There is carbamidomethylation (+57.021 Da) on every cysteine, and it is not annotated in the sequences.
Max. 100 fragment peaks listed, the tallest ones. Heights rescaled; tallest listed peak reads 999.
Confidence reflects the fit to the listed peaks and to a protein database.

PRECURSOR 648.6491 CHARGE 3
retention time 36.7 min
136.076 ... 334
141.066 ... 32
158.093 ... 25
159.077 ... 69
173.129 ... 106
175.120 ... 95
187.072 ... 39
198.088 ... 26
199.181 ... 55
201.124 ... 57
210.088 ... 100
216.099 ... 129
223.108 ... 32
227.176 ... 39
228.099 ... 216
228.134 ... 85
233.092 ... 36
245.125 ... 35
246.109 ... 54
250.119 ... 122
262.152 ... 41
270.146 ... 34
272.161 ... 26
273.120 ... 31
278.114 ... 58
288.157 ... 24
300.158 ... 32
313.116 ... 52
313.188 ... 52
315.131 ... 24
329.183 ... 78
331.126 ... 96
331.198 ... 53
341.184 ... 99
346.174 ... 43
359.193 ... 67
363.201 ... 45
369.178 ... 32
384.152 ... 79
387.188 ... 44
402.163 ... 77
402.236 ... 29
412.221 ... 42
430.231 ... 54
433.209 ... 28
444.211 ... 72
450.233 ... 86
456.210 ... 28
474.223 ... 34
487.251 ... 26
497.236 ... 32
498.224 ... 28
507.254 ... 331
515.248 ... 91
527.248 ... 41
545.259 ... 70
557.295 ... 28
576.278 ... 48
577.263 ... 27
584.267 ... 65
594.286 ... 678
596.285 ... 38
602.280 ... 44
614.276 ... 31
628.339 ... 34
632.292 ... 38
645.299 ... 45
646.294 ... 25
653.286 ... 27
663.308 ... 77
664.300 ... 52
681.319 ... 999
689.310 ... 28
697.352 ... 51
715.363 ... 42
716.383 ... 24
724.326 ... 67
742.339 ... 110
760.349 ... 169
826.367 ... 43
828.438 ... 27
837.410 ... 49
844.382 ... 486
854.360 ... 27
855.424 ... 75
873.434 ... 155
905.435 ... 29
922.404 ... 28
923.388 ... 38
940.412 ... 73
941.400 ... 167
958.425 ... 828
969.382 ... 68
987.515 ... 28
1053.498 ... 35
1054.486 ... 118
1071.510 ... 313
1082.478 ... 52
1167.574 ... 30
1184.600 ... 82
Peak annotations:
  175.120 y1
  262.152 y2
  363.201 y3
  450.233 y4
  507.254 y5
  594.286 y6
  681.319 y7
  844.382 y8
  958.425 y9
  1071.510 y10
  1184.600 y11
  159.077 b2
  246.109 b3
  359.193 b4
  430.231 b5
  545.259 b6
  632.292 b7
  760.349 b8
  873.434 b9
  158.093 y1-NH3
  245.125 y2-NH3
  346.174 y3-NH3
  433.209 y4-NH3
  576.278 y6-H2O
  577.263 y6-NH3
  663.308 y7-H2O
  826.367 y8-H2O
  940.412 y9-H2O
  941.400 y9-NH3
  1053.498 y10-H2O
  1054.486 y10-NH3
  1167.574 y11-NH3
  141.066 b2-H2O
  228.099 b3-H2O
  341.184 b4-H2O
  412.221 b5-H2O
  527.248 b6-H2O
  614.276 b7-H2O
  742.339 b8-H2O
  855.424 b9-H2O
  331.198 a4
  402.236 a5
  173.129 int(SL-CO)
  187.072 int(AD)
  198.088 int(SQ-H2O)
  199.181 int(II-CO)
  201.124 int(SL)
  216.099 int(SQ)
  227.176 int(II)
  228.134 int(IN)
  250.119 int(NY-CO)
  270.146 int(SSL-H2O)
  272.161 int(SLA)
  278.114 int(NY)
  288.157 int(SSL)
  300.158 int(LAD)
  313.116 int(DSQ-H2O)
  329.183 int(SQI)
  331.126 int(DSQ)
  387.188 int(SLAD)
  402.163 int(ADSQ)
  444.211 int(DSQI)
  136.076 imm Y
Proposed sequence: ASSLADSQIINYSSGSTSR, 99%
Modifications: none | Elemental formula: C79H130N24O33 | Calculated monoisotopic mass: 1942.9232 Da | Error: +1.2 ppm | Matched intensity: 83% | Cleavages seen: 17 of 18 | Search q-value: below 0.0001 | Protein match: 3'(2'),5'-bisphosphate nucleotidase (FUG_LOCUS425975, A0A2H3HLV9) | Organism: Gibberella zeae

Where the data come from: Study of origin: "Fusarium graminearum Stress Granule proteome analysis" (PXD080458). Organism: Fusarium graminearum. Conditions of this sample: extract: stress granule-enriched fraction. Proteins were proteolysed with trypsin. Spectra from Q Exactive.